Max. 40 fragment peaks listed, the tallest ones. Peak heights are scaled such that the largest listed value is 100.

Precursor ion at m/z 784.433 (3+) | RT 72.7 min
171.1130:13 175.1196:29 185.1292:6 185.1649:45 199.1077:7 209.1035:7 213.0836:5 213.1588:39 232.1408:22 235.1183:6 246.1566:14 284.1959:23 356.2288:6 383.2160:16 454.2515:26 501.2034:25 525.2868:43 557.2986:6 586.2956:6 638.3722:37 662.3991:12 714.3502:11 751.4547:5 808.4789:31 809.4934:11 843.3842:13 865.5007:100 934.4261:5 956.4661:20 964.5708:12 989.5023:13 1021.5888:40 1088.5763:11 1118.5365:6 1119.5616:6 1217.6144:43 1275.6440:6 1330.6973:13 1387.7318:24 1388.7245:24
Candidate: VLAIGAHPDDVEIGVGGLLAAHAR
Confidence in the match: 0.99
Could also be: nothing close
Modifications: none
Elemental formula: C104H171N31O31
Monoisotopic mass: 2350.2757 Da
Backbone bonds with an ion: 17 of 23
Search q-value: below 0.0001
Fragment ions: {"int IG": 171.11, "y1": 175.12, "int LA": 185.13, "a2": 185.16, "int AH": 209.10, "b2": 213.16, "int HP": 235.12, "y2": 246.16, "b3": 284.20, "y3": 383.22, "y4": 454.25, "y5": 525.29, "y6": 638.37, "b7": 662.40, "y7": 751.45, "y8": 808.48, "y9": 865.50, "y10": 964.57, "b10": 989.50, "y11": 1021.59, "b11": 1088.58, "b12": 1217.61, "b13": 1330.70, "b14": 1387.73, "b14+i": 1388.72}

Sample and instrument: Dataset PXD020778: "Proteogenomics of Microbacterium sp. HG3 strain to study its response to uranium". Organism of origin: Microbacterium sp. Experimental condition: strain: HG3. Protease used: trypsin. Spectra from Q Exactive HF.